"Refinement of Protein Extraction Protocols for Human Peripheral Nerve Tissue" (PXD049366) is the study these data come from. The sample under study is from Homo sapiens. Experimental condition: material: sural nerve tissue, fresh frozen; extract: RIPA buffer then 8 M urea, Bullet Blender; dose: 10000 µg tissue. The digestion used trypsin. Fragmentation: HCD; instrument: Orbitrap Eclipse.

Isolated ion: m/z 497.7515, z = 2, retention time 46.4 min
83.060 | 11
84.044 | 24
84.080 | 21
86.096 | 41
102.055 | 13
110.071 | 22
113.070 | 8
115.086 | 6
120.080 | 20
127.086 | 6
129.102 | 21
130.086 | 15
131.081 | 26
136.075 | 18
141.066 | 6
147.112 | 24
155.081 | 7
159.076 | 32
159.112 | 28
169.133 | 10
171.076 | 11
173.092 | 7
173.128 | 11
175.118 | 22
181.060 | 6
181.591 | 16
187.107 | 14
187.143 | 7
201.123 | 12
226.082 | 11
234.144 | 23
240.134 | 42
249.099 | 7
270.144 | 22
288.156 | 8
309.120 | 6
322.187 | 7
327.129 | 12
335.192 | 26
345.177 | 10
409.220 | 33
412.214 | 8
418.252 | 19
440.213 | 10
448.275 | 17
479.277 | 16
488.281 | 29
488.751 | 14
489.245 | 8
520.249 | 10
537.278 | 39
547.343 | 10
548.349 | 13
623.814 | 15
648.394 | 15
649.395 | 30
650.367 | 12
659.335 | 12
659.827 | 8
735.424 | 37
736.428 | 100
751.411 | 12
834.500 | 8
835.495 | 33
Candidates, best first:
#1 ENTLQSFR, probability 0.99
Modifications: none
Precursor error: +0.5 ppm
Matched intensity: 24%
Bonds covered: 6 of 7
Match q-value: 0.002
Source protein: Vimentin (VIM, P08670)
Position in protein: 200-207
Taxon: Homo sapiens
Observed mass: 993.488 Da
Specificity: one end was not made by the enzyme
Peak assignments: 84.044 [imm. E-H2O] | 86.096 [imm. L/I] | 102.055 [a1] | 120.080 [imm. F] | 175.118 [y1] | 226.082 [b2-H2O] | 322.187 [y2] | 327.129 [b3-H2O] | 409.220 [y3] | 440.213 [b4-H2O] | 488.751 [precursor-H2O 2+] | 520.249 [y4-NH3] | 537.278 [y4] | 650.367 [y5] | 751.411 [y6]